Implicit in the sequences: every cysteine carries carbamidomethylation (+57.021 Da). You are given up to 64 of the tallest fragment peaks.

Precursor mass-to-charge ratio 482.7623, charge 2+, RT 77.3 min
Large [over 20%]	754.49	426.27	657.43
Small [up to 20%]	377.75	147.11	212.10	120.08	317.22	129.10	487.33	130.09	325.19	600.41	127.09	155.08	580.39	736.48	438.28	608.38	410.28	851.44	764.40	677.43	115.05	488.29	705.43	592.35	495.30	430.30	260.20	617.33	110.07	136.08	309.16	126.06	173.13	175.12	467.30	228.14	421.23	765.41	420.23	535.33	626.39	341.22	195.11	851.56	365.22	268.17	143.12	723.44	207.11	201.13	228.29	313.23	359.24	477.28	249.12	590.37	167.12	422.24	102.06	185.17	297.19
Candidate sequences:
- LSFEEIAR (90%)
Monoisotopic mass: 963.5025 Da
Intensity explained: 9%
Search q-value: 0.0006
Species: Bombyx mori
Precursor neutral mass: 963.510 Da
Residues whose order the peaks leave open: I6-A7
Interpreted peaks:
mz,ion
102.06,E immonium
120.08,F immonium
173.13,a2
175.12,y1
201.13,b2
359.24,y3
488.29,y4
617.33,y5
764.40,y6
851.44,y7
Probable second peptide in the scan: GGPPGLGIGLK (2+), giving b2 115.05, y1 147.11, b3 212.10, y2 260.20, b4 309.16, y3 317.22, y4 430.30, y5 487.33, y6 600.41, y7 657.43, y8 754.49

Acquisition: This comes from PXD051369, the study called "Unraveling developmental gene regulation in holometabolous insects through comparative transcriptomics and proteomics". The sample was obtained from Bombyx mori. Proteins were cut into peptides with trypsin. These are HCD spectra acquired on Orbitrap Exploris 480.